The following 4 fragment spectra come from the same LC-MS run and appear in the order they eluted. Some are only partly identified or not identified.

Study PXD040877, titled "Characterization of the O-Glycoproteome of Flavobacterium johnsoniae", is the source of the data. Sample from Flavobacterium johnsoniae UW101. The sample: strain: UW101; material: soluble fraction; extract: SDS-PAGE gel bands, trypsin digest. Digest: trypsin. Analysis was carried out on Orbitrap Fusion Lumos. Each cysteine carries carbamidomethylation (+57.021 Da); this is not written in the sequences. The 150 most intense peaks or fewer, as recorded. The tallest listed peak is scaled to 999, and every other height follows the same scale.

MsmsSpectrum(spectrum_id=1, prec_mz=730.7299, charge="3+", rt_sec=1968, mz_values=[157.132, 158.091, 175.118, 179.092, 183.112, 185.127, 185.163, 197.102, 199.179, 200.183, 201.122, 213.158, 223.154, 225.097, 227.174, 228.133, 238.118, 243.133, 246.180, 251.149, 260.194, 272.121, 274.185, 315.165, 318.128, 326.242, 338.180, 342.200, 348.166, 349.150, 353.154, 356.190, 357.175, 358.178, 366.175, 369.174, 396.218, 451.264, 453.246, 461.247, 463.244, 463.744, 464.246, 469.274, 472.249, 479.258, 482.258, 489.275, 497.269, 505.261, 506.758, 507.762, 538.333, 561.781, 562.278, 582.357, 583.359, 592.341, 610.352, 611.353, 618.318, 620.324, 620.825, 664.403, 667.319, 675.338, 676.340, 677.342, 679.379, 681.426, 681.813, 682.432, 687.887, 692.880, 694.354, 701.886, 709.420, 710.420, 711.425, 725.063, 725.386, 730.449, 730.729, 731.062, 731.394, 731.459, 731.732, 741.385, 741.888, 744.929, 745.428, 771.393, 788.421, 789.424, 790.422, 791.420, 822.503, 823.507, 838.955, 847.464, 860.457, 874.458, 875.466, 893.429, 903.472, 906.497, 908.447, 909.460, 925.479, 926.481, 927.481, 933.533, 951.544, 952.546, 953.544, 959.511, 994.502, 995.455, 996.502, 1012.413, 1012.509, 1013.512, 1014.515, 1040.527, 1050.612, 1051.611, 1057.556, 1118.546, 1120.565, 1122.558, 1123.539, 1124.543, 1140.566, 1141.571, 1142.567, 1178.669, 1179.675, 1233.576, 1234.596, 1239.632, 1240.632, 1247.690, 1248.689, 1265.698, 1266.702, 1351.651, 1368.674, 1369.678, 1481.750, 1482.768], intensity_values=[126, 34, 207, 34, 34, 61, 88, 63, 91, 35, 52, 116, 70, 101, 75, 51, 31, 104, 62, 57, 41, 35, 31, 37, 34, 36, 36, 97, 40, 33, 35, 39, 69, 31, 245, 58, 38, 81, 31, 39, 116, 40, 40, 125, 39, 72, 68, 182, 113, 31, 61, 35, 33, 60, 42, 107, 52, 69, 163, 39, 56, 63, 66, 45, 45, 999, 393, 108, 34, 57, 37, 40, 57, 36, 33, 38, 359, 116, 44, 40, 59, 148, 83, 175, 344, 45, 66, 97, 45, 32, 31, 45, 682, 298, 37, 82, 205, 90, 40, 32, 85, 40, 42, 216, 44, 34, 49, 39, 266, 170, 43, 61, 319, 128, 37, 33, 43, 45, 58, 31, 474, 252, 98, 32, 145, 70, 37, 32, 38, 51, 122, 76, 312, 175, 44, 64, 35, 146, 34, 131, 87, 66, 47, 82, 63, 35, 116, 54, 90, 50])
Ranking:
#1 KD[-18.0106]GTLLVLEVQSHIGENTVR (possible, 55%)
#2 KDGT[-18.0106]LLVLEVQSHIGENTVR (unlikely, 35%)
These differ only in where the modification sits.
Taxon: Flavobacterium johnsoniae
Annotation for the first candidate: {"158.09": "y1-NH3", "175.12": "y1", "183.11": "int TV-H2O", "185.16": "int LV-CO", "197.10": "int SH-CO", "199.18": "int LL-CO", "201.12": "int TV", "213.16": "int LV", "223.15": "int HI-CO", "225.10": "int SH", "227.17": "int LL", "228.13": "int VQ", "243.13": "int LE", "251.15": "int HI", "274.19": "y2", "315.17": "int VQS", "326.24": "int LLV", "338.18": "int SHI", "342.20": "int VLE", "353.15": "int QSH", "357.18": "int EVQ", "358.18": "int EVQ iso1", "366.18": "b4-H2O", "369.17": "int D[-18.0106]GTL", "463.24": "y8^2+", "463.74": "y8^2+ iso1", "464.25": "y8^2+ iso2", "469.27": "a5", "472.25": "y4-NH3", "479.26": "b5-H2O", "489.28": "y4", "497.27": "b5", "506.76": "y9^2+", "561.78": "y10-H2O^2+", "582.36": "a6", "583.36": "a6 iso1", "592.34": "b6-H2O", "610.35": "b6", "611.35": "b6 iso1", "618.32": "y5", "620.32": "y11^2+", "620.83": "y11^2+ iso1", "675.34": "y6", "676.34": "y6 iso1", "677.34": "y6 iso2", "681.43": "a7", "682.43": "a7 iso1", "692.88": "b13-H2O^2+", "701.89": "b13^2+", "709.42": "b7", "710.42": "b7 iso1", "711.43": "b7 iso2", "730.73": "prec^3+", "731.06": "prec^3+ iso1", "731.39": "prec^3+ iso2", "731.73": "prec^3+ iso3", "741.39": "y13^2+", "741.89": "y13^2+ iso1", "771.39": "y7-NH3", "788.42": "y7", "789.42": "y7 iso1", "790.42": "y7 iso2", "822.50": "b8", "823.51": "b8 iso1", "838.96": "y15-NH3^2+", "847.46": "y15^2+", "908.45": "y8-NH3", "925.48": "y8", "926.48": "y8 iso1", "927.48": "y8 iso2", "933.53": "b9-H2O", "951.54": "b9", "952.55": "b9 iso1", "953.54": "b9 iso2", "994.50": "y9-H2O", "1012.51": "y9", "1013.51": "y9 iso1", "1014.52": "y9 iso2", "1050.61": "b10", "1051.61": "b10 iso1", "1122.56": "y10-H2O", "1123.54": "y10-NH3", "1124.54": "y10-NH3 iso1", "1140.57": "y10", "1141.57": "y10 iso1", "1142.57": "y10 iso2", "1178.67": "b11", "1179.68": "b11 iso1", "1239.63": "y11", "1240.63": "y11 iso1", "1247.69": "b12-H2O", "1248.69": "b12-H2O iso1", "1265.70": "b12", "1266.70": "b12 iso1", "1351.65": "y12-NH3", "1368.67": "y12", "1369.68": "y12 iso1", "1481.75": "y13"}

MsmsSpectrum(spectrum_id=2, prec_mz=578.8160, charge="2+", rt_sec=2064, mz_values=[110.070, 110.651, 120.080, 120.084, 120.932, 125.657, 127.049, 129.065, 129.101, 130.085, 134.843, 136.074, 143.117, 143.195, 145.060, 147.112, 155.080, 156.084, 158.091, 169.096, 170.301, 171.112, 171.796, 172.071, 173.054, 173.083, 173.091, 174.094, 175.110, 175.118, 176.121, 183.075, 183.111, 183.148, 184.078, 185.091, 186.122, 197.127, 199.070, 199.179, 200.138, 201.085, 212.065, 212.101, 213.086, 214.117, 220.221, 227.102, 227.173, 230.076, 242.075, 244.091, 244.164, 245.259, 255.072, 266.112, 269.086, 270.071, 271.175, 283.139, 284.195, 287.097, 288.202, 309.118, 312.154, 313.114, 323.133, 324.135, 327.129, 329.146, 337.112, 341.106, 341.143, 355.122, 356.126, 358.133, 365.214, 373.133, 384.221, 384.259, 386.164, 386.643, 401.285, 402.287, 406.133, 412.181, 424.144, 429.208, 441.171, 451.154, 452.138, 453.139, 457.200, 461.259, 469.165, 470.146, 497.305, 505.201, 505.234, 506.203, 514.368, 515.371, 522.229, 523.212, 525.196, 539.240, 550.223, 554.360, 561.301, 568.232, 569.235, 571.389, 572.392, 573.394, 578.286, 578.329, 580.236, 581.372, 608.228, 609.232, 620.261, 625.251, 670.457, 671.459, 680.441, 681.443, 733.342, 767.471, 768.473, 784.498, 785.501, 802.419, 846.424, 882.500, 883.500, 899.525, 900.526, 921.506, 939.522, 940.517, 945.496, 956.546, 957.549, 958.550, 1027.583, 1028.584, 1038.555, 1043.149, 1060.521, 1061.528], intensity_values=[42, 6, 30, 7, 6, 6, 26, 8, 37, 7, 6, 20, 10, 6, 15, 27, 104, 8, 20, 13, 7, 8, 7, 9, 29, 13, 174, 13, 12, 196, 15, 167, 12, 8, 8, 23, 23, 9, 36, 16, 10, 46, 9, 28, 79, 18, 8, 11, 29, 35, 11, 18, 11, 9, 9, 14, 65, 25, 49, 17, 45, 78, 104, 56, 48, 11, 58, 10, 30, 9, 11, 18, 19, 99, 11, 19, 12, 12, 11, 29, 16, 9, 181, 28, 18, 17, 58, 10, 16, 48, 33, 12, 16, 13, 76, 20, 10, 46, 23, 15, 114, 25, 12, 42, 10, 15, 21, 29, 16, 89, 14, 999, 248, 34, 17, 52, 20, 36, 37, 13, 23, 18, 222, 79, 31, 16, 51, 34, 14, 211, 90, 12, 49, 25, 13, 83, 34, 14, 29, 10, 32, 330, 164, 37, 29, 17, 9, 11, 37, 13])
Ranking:
#1 EAGDNVGLLLR (confident, 99%)
Formula: C49H85N15O17; Taxon: Flavobacterium johnsoniae; Order not shown by the fragments: none
Annotation: {"129.07": "int AG", "143.12": "int GL-CO", "145.06": "int GD-CO", "158.09": "y1-NH3", "171.11": "int GL", "173.05": "int GD", "173.09": "a2", "174.09": "a2 iso1", "175.12": "y1", "176.12": "y1 iso1", "183.08": "b2-H2O", "184.08": "b2-H2O iso1", "186.12": "int NV-CO", "199.18": "int LL-CO", "201.09": "b2", "214.12": "int NV", "227.17": "int LL", "230.08": "int DN", "244.09": "int AGD", "271.18": "y2-NH3", "284.20": "int GLL", "287.10": "int GDN", "288.20": "y2", "329.15": "int DNV", "355.12": "b4-H2O", "356.13": "b4-H2O iso1", "358.13": "int AGDN", "373.13": "b4", "384.22": "int NVGL", "384.26": "y3-NH3", "386.16": "int GDNV", "401.29": "y3", "402.29": "y3 iso1", "469.17": "b5-H2O", "470.15": "b5-NH3", "514.37": "y4", "515.37": "y4 iso1", "554.36": "y5-NH3", "568.23": "b6-H2O", "569.24": "b6-H2O iso1", "571.39": "y5", "572.39": "y5 iso1", "573.39": "y5 iso2", "625.25": "b7-H2O", "670.46": "y6", "671.46": "y6 iso1", "767.47": "y7-NH3", "768.47": "y7-NH3 iso1", "784.50": "y7", "785.50": "y7 iso1", "882.50": "y8-NH3", "883.50": "y8-NH3 iso1", "899.53": "y8", "900.53": "y8 iso1", "939.52": "y9-NH3", "940.52": "y9-NH3 iso1", "956.55": "y9", "957.55": "y9 iso1", "958.55": "y9 iso2", "1027.58": "y10", "1028.58": "y10 iso1"}

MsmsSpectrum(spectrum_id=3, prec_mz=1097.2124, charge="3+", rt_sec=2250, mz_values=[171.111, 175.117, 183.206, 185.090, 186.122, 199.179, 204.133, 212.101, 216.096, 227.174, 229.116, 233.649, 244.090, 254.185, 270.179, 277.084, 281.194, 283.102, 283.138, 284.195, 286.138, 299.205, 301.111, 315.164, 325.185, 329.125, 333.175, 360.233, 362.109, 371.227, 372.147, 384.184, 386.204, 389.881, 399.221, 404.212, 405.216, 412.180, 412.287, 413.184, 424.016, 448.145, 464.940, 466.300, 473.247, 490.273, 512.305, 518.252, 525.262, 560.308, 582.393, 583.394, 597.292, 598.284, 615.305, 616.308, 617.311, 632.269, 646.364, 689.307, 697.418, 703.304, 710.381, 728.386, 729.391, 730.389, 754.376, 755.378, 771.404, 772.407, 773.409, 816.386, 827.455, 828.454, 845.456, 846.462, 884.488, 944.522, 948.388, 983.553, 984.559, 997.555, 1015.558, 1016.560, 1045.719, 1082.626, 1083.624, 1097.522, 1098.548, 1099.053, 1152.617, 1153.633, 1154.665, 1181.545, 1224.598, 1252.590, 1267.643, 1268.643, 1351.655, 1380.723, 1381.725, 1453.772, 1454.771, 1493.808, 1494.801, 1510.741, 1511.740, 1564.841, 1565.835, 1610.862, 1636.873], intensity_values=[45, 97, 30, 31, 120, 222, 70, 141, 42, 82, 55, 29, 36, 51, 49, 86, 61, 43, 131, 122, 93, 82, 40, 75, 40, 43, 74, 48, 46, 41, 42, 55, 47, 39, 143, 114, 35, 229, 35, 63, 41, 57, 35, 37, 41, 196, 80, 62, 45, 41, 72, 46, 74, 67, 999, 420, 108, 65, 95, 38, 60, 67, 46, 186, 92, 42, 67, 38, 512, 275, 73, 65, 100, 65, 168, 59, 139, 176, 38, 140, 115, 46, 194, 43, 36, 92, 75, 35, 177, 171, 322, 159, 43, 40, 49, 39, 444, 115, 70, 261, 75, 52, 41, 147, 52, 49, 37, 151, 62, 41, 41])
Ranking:
#1 GKIIGIDLGTTNSCVSVM[+15.9949]EGNEAVVIPNAEGK as its M+1 isotope (probable, 85%)
#2 something unlisted (unlikely, 15%)
Formula: C138H234N38O50S2; Taxon: Flavobacterium johnsoniae; Order not shown by the fragments: G1-K2, G5-I6, L8-E22, A23-V24, G31-K32
Annotation: {"186.12": "b2", "204.13": "y2", "270.18": "int AVV", "281.19": "b3-H2O", "283.10": "int EGN-H2O", "283.14": "int PNA", "284.20": "int IIG", "286.14": "int GID", "299.21": "b3", "301.11": "int EGN", "315.16": "y3-H2O", "325.19": "int IPN", "333.18": "y3", "362.11": "int NSC", "372.15": "int GNEA", "386.20": "y4-H2O", "399.22": "int IGID", "404.21": "y4", "405.22": "y4 iso1", "412.18": "int PNAE", "412.29": "b4", "413.18": "int PNAE iso1", "448.15": "int M[+15.9949]EGN", "490.27": "y10-H2O^2+", "518.25": "y5", "582.39": "b6", "583.39": "b6 iso1", "597.29": "y6-H2O", "598.28": "y6-NH3", "615.31": "y6", "616.31": "y6 iso1", "617.31": "y6 iso2", "697.42": "b7", "710.38": "y7-H2O", "728.39": "y7", "729.39": "y7 iso1", "730.39": "y7 iso2", "827.46": "y8", "828.45": "y8 iso1", "997.56": "y10"}

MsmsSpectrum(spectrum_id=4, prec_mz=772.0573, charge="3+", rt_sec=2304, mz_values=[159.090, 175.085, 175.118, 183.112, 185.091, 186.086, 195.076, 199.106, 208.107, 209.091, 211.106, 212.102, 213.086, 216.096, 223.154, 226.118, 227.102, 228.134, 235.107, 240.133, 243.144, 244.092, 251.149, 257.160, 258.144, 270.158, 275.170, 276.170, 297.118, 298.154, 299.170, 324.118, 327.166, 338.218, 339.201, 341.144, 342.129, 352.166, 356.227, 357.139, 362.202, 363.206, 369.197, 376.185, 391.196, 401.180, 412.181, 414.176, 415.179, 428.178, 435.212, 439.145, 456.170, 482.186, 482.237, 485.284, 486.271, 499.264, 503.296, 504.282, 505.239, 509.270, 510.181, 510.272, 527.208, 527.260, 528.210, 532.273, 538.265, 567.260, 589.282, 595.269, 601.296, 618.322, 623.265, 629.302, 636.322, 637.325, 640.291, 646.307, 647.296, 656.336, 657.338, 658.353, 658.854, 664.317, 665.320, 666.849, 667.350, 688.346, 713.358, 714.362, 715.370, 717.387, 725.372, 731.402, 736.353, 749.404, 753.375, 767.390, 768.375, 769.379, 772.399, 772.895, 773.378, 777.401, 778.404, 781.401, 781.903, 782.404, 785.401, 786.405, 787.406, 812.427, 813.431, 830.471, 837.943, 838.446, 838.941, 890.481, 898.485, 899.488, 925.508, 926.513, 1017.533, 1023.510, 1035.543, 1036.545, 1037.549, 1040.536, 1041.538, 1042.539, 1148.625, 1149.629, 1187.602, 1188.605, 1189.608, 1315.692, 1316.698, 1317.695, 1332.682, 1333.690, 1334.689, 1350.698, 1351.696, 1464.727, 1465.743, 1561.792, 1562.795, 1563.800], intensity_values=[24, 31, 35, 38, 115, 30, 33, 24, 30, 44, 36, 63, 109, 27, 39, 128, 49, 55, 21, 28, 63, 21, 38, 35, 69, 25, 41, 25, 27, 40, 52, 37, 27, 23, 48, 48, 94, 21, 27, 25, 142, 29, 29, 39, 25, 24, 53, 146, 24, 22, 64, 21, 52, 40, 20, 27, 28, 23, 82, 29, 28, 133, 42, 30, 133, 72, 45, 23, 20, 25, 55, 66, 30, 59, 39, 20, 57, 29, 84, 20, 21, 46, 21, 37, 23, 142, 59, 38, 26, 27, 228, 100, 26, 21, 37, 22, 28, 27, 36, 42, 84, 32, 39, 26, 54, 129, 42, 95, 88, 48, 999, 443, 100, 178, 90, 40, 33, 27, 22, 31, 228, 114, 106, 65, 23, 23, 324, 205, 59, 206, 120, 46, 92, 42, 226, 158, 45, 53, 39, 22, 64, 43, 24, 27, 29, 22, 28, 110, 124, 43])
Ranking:
#1 DPENALLPNW[+15.9949]LHIPVGYHGR (probable, 90%)
Formula: C106H156N30O29; Taxon: Flavobacterium johnsoniae; Order not shown by the fragments: D1-P2, P8-N9, G16-Y17, H18-G19
Annotation: {"159.09": "immonium W", "175.12": "y1", "185.09": "a2", "186.09": "int NA", "195.08": "b2-H2O", "199.11": "int PE-CO", "209.09": "int PE-H2O", "212.10": "int PN", "213.09": "b2", "216.10": "int EN-CO", "223.15": "int LH-CO", "227.10": "int PE", "244.09": "int EN", "251.15": "int LH", "299.17": "int NAL", "324.12": "b3-H2O", "341.14": "int PEN", "342.13": "b3", "369.20": "y3", "412.18": "int PENA", "414.18": "int PNW[+15.9949]", "415.18": "int PNW[+15.9949] iso1", "428.18": "a4", "439.15": "b4-NH3", "456.17": "b4", "510.18": "b5-NH3", "527.21": "b5", "527.26": "int LPNW[+15.9949]", "528.21": "b5 iso1", "589.28": "y5", "623.27": "b6-NH3", "640.29": "b6", "658.35": "y17^3+", "664.32": "int PNW[+15.9949]LH", "665.32": "int PNW[+15.9949]LH iso1", "688.35": "y6", "736.35": "b7-NH3", "753.38": "b7", "768.38": "y7-NH3", "769.38": "y7-NH3 iso1", "777.40": "int PNW[+15.9949]LHI", "778.40": "int PNW[+15.9949]LHI iso1", "781.40": "y13^2+", "781.90": "y13^2+ iso1", "782.40": "y13^2+ iso2", "785.40": "y7", "786.41": "y7 iso1", "787.41": "y7 iso2", "837.94": "y14^2+", "838.45": "y14^2+ iso1", "838.94": "y14^2+ iso2", "898.49": "y8", "899.49": "y8 iso1", "1035.54": "y9", "1036.55": "y9 iso1", "1037.55": "y9 iso2", "1148.63": "y10", "1149.63": "y10 iso1", "1350.70": "y11", "1351.70": "y11 iso1", "1561.79": "y13", "1562.80": "y13 iso1", "1563.80": "y13 iso2"}